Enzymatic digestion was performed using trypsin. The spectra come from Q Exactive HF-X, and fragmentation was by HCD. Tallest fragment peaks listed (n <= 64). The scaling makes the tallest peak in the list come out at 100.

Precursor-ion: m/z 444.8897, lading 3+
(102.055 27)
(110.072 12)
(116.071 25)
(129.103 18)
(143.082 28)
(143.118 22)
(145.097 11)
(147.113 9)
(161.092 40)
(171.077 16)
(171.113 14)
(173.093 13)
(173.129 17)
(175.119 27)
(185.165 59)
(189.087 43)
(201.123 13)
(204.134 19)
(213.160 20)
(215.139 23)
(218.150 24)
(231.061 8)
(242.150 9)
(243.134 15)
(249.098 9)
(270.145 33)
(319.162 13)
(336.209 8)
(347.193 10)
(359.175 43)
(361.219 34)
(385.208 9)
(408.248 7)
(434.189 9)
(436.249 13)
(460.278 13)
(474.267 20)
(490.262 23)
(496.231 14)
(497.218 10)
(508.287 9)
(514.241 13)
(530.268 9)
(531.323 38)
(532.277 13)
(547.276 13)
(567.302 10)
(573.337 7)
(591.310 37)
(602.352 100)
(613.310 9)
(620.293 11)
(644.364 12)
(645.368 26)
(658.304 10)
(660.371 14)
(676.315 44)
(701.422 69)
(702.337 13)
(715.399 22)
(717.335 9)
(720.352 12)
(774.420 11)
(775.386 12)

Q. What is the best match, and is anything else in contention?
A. QHTFVETESVR (prob. 0.99)

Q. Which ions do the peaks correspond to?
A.
immonium E 102.06
immonium H 110.07
y1 175.12
b2-NH3 249.10
y3 361.22
y4 490.26
b4-H2O 496.23
b4-NH3 497.22
b4 514.24
y5 591.31
b5 613.31
y6-H2O 702.34
y6 720.35
Looks chimeric with: STVAALEAK, charge 2, m/z 445.25; its peaks: y1 147.11, b2 189.09, y2 218.15, y3 347.19, y4 460.28, y6 602.35, y7 701.42